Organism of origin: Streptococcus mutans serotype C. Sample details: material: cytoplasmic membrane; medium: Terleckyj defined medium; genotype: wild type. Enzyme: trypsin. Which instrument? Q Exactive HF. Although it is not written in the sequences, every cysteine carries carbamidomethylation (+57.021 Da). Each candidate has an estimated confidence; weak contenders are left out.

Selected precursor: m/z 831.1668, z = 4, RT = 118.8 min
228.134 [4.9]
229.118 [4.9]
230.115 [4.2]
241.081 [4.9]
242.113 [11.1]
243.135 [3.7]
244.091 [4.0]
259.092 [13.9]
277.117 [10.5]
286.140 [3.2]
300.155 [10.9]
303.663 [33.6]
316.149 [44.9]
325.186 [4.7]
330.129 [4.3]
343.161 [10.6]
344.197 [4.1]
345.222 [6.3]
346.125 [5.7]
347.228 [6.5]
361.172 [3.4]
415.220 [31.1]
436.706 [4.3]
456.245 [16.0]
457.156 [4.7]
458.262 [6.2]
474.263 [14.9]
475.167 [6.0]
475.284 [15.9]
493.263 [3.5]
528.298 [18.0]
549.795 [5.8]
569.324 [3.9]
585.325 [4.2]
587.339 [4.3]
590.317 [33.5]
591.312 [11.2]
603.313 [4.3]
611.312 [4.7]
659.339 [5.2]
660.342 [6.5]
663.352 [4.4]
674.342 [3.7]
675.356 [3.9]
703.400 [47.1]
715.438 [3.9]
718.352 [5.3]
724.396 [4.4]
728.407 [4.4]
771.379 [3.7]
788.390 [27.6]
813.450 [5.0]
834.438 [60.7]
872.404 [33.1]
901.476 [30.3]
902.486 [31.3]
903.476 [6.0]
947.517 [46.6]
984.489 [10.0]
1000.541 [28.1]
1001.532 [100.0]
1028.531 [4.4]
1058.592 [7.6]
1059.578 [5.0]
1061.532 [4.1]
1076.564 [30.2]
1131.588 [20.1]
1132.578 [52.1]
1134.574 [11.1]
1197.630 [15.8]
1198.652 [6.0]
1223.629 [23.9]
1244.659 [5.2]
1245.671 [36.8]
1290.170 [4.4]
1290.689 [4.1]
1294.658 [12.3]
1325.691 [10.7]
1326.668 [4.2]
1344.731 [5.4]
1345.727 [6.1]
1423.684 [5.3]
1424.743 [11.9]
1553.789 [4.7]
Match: unknown